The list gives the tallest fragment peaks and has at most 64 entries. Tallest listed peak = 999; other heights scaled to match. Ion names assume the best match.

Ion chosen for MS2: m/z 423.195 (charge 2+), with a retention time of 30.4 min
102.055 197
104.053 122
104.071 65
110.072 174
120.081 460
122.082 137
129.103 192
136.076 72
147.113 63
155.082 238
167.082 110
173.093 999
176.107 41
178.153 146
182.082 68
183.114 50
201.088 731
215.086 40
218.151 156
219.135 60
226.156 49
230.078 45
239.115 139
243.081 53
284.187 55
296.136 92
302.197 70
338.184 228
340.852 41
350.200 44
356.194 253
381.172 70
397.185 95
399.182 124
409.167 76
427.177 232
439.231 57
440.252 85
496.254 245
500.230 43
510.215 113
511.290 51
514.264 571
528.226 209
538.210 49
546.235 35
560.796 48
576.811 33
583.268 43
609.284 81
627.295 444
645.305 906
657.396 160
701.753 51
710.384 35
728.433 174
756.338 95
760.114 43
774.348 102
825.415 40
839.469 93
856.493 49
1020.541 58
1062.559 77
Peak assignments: y(2) at 219.135; y(3) at 356.194; y(5) at 514.264; y(6) at 645.305; y(7) at 774.348; b(2) at 201.088; y(3)-H2O at 338.184; y(4)-H2O at 439.231; y(5)-H2O at 496.254; y(6)-H2O at 627.295; y(7)-H2O at 756.338; a(2) at 173.093; TH internal at 239.115; GTH internal at 296.136; GTHT internal at 397.185; MGTH internal at 427.177; imm. E at 102.055; imm. M at 104.053; imm. H at 110.072
Best candidate: AEMGTHTV 99%
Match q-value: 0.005 | Organism: Homo sapiens | Order not shown by the fragments: G4-T5, T7-V8

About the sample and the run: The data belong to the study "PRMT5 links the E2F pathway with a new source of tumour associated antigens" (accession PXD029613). The sample was prepared from Homo sapiens. The workflow contained no protease digestion step. Source instrument: Orbitrap Fusion Lumos.